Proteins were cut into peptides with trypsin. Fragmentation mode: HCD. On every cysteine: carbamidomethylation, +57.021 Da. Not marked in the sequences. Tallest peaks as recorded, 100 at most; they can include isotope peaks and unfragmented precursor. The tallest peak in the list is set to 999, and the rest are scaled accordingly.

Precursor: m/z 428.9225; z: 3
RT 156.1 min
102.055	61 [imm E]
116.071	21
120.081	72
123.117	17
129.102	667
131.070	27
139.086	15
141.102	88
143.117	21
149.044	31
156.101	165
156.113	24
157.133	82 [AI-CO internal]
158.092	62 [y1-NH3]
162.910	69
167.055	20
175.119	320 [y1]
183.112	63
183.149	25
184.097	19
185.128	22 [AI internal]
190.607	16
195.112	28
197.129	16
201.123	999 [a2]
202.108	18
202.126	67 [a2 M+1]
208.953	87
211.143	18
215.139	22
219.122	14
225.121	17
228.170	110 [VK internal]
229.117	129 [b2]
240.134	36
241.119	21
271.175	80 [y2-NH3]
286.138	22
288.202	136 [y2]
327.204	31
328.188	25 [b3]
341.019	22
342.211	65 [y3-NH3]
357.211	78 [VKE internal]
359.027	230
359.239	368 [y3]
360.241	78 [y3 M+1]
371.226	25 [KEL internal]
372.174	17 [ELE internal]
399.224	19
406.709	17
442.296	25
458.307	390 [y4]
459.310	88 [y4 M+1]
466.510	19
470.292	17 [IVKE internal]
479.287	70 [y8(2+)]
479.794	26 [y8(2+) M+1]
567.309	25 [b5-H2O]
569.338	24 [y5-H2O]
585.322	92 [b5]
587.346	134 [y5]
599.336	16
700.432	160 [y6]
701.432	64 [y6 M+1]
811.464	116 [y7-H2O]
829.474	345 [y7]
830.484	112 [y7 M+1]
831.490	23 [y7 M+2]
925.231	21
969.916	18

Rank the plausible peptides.
DIVKELEVAIR
Posterior probability: 0.99

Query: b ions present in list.
b2, b3 and b5.

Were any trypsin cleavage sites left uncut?
The missed-cleavage count is 1, with no cut after K4.

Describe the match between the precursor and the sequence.
The computed m/z is 428.9222; the error is therefore +0.6 ppm.